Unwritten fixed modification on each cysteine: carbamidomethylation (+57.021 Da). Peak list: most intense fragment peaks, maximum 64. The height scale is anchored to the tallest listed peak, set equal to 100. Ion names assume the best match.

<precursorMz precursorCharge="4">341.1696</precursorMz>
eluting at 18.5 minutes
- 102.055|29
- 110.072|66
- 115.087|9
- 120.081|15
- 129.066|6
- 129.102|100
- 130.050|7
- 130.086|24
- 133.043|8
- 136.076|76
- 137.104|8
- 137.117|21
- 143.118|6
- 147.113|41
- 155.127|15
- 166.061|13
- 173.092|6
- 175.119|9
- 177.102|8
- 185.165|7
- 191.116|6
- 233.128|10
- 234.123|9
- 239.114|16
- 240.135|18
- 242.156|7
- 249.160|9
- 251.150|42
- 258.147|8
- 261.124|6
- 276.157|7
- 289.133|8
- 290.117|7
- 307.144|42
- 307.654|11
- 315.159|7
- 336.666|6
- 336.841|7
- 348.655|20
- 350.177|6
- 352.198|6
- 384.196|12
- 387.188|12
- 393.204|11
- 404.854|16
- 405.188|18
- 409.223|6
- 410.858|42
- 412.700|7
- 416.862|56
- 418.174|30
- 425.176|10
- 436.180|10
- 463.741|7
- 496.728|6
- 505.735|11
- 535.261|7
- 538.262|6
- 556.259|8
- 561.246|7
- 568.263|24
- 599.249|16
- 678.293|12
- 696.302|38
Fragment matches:
147.113,y_1
307.144,y_2
599.249,y_4
696.302,y_5
348.655,y_5++
412.700,y_6++
505.735,y_8++
556.259,y_9++
416.862,y_10+++
251.150,b_2
352.198,b_3
409.223,b_4
538.262,b_5
463.741,b_8++
129.102,y_1-H2O
130.086,y_1-NH3
289.133,y_2-H2O
290.117,y_2-NH3
418.174,y_3-H2O
678.293,y_5-H2O
496.728,y_8-H2O++
336.666,precursor-H2O++++
233.128,internal PY-CO
239.114,internal HT
240.135,internal EK-H2O
258.147,internal EK
261.124,internal PY
425.176,internal HTGE
102.055,imm E
110.072,imm H
133.043,imm C(cam)
136.076,imm Y
Candidate: IHTGEKPYECK 70%; alternatively IHTGEKPYQ[Deamidated]CK 10%; alternatively LHTGEKPYQ[Deamidated]CK 5%

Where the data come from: The sample is from Homo sapiens. Sample conditions: material: prostate tissue, FFPE radical prostatectomy; extract: whole cell protein extract, FASP digest; method: super-SILAC spike-in, SAX fractionation, Q Exactive. Proteolysis was carried out with trypsin. The experiment used HCD for fragmentation.